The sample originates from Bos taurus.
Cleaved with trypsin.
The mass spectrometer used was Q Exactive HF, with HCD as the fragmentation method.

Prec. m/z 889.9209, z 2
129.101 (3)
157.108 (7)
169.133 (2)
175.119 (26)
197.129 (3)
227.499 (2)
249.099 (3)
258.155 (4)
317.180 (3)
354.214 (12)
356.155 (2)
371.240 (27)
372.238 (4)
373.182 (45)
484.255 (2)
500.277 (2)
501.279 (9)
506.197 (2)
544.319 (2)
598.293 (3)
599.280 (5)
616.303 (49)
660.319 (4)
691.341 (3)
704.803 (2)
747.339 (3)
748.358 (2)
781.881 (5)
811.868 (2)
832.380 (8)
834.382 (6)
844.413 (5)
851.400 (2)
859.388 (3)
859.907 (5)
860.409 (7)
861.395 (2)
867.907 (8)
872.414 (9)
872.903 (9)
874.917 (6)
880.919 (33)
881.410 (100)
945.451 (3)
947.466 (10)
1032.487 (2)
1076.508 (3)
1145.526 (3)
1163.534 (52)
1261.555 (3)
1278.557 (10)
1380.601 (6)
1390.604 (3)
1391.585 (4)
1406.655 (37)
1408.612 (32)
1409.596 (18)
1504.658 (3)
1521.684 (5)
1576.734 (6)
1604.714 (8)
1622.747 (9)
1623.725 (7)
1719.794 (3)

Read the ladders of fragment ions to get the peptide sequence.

A neutral mass of 1777.827 Da follows from the precursor at m/z 889.9209 with charge 2+.

y ions in order from the C-terminus, measured from water plus a proton (19.018):
y1 175.119: +156.101 = R
y3 371.240: +196.121 = a gap that may be P + V (this step gives no order)
y4 500.277: +129.037 = E
y6 747.339: +247.062 = a gap that may be C(+57.02) + S (this step gives no order)
y7 834.382: +87.043 = S
y8 947.466: +113.084 = L/I
y9 1076.508: +129.042 = E
y10 1163.534: +87.026 = S
y11 1278.557: +115.023 = D
y12 1406.655: +128.098 = K
y13 1521.684: +115.029 = D
y14 1622.747: +101.063 = T
Last y -> MH+ (whole peptide): 156.09 = R

Stepping through the b ions from the N-terminus, beginning from a proton (1.007):
b2 258.155: +257.148 = a gap that may be E + K, or R + T (this step gives no order)
b3 373.182: +115.027 = D
b4 501.279: +128.097 = K
b5 616.303: +115.024 = D
b7 832.380: +216.077 = a gap that may be D + T, or E + S (this step gives no order)
b8 945.451: +113.071 = L/I
b9 1032.487: +87.036 = S
b? 1604.714: +572.227 = a gap, left open
Taking water and the last b ion from MH+ leaves 156.11 = R

These steps get as far as RTDKDSELS(247.062 Da)E(196.121 Da)R, leaving the gaps open. I and L are not distinguished.

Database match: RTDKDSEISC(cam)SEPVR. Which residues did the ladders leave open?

247.062 = C(cam)S (calculated 247.063)
196.121 = PV (calculated 196.121)
Peptide mass: 1777.826 Da (calculated).

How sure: 0.99
Marked peaks: 175.119 -> y(1) +R, 371.240 -> y(3) +PV, 500.277 -> y(4) +E, 747.339 -> y(6) +C(cam)S, 834.382 -> y(7) +S, 947.466 -> y(8) +I, 1076.508 -> y(9) +E, 1163.534 -> y(10) +S, 1278.557 -> y(11) +D, 1406.655 -> y(12) +K, 1521.684 -> y(13) +D, 1622.747 -> y(14) +T, 811.868 -> y(14)^2+, 258.155 -> b(2) +RT, 373.182 -> b(3) +D, 501.279 -> b(4) +K, 616.303 -> b(5) +D, 832.380 -> b(7) +SE, 945.451 -> b(8) +I, 1032.487 -> b(9) +S, 1408.612 -> b(12) +C(cam)SE, 704.803 -> b(12)^2+, 1604.714 -> b(14) +PV, 157.108 -> y(1)-18, 354.214 -> y(3)-17, 1145.526 -> y(10)-18, 1504.658 -> y(13)-17, 356.155 -> b(3)-17, 484.255 -> b(4)-17, 598.293 -> b(5)-18, 599.280 -> b(5)-17, 1261.555 -> b(11)-18, 1390.604 -> b(12)-18, 1391.585 -> b(12)-17, 1380.601 -> a(12), 1576.734 -> a(14), 880.919 -> p-18^2+, 881.410 -> p-17^2+, 169.133 -> int PV-28, 197.129 -> int PV